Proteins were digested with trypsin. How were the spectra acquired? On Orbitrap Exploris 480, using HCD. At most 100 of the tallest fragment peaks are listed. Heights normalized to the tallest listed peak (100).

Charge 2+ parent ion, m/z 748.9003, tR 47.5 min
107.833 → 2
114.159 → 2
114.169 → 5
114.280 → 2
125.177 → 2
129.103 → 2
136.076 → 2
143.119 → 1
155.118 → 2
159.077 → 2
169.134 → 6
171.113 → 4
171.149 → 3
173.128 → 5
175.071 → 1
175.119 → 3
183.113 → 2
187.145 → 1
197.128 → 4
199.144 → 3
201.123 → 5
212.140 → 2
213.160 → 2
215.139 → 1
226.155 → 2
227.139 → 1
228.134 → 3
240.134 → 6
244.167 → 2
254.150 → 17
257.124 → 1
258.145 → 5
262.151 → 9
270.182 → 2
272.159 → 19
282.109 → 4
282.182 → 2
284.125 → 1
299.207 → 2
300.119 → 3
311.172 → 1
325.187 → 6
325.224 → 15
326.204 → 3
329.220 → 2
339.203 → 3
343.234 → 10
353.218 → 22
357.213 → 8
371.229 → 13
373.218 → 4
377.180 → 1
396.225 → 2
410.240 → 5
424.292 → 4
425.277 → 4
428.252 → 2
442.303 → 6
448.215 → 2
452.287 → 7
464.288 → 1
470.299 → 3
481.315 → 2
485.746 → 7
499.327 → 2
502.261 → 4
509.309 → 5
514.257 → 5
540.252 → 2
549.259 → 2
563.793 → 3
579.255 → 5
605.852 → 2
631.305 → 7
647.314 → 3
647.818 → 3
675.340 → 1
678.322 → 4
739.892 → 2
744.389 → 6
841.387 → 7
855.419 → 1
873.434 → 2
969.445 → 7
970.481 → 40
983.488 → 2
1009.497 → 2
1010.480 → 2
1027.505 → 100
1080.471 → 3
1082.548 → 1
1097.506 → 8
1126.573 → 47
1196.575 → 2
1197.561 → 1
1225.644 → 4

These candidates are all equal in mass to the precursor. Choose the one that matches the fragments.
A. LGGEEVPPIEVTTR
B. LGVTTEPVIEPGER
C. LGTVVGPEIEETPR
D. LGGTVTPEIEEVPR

C - LGTVVGPEIEETPR. The counts of b and y ions that match are 3 for A, 6 for B, 17 for C and 6 for D.

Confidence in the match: 99%
Peak assignments:
- 1027.51: y_9+
- 1126.57: y_10+
- 970.48: y_8+
- 353.22: b_4-H2O+
- 272.16: b_3+
- 254.15: b_3-H2O+
- 371.23: b_4+
- 343.23: a_4+
- 357.21: int(GTVV)
- 452.29: b_5-H2O+
- 485.75: y_8++
- 631.31: y_5+
- 442.30: a_5+
- 240.13: int(GTV-H2O)
- 744.39: y_6+
- 258.15: int(GTV)
- 201.12: int(TV)
- 509.31: b_6-H2O+
- 514.26: y_9++
- 173.13: int(TV-CO)
- 373.22: y_3+
- 1225.64: b_12+
- 171.11: b_2+
- 502.26: y_4+
- 175.12: y_1+
- 563.79: y_10++
- 199.14: int(VV)
- 171.15: int(VV-CO)
- 470.30: b_5+
- 183.11: int(TV-H2O)
- 873.43: y_7+
- 159.08: int(GT)
- 739.89: precursor-H2O++
- 1009.50: y_9-H2O+
- 1010.48: y_9-NH3+
- 244.17: a_3+
- 855.42: y_7-H2O+
- 143.12: a_2+
- 284.13: int(GPE)
Apparently also in the isolation window: DSPVQQYVMADSR/2 at m/z 748.34, with y_2+ 262.15, b_3+ 300.12, y_3+ 377.18, y_4+ 448.22, y_5+ 579.26, y_6+ 678.32, y_7+ 841.39, y_8+ 969.45, y_9+ 1097.51, y_10+ 1196.58